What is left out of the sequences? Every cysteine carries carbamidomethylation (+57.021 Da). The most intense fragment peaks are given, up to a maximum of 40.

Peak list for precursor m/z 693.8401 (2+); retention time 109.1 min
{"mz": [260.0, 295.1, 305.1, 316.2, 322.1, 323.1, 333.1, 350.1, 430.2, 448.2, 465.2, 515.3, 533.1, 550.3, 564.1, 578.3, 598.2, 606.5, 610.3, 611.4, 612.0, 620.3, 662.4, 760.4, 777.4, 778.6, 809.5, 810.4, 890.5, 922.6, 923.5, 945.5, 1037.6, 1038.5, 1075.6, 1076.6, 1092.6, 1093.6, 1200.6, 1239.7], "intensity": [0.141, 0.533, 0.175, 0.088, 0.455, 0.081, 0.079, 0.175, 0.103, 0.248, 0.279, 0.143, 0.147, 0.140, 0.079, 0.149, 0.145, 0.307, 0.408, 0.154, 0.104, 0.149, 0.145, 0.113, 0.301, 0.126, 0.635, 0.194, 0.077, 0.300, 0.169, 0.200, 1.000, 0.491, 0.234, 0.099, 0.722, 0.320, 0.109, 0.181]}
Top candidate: WYDIKAPAFFE (confidence 0.99)
PTMs: none
Elemental formula: C70H91N13O17
Calculated mass: 1385.6656 Da
Error: +0.0 ppm
Intensity explained: 81%
Cleavages seen: 8 of 10
Fragment matches: 295.1 (y2+); 322.1 (a2+); 333.1 (b2-NH3+); 350.1 (b2+); 448.2 (b3-NH3+); 465.2 (b3+); 550.3 (a4+); 578.3 (b4+); 610.3 (y5+); 611.4 (y5+ iso1); 760.4 (b6-NH3+); 777.4 (b6+); 778.6 (b6+ iso1); 809.5 (y7+); 810.4 (y7+ iso1); 922.6 (y8+); 923.5 (y8+ iso1); 945.5 (b8+); 1037.6 (y9+); 1038.5 (y9+ iso1); 1075.6 (b9-NH3+); 1076.6 (b9-NH3+ iso1); 1092.6 (b9+); 1093.6 (b9+ iso1); 1200.6 (y10+); 1239.7 (b10+)

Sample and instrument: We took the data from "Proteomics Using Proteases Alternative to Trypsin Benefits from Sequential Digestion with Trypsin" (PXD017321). Sample origin: Schizosaccharomyces pombe OY26. The sample: strain: oy26; material: whole cell lysate; extract: in-gel digest with GluC. The proteins were cleaved with Glu-C. Data were collected with CID fragmentation on LTQ Orbitrap Elite. Expect fragment mass errors of up to 0.5 m/z.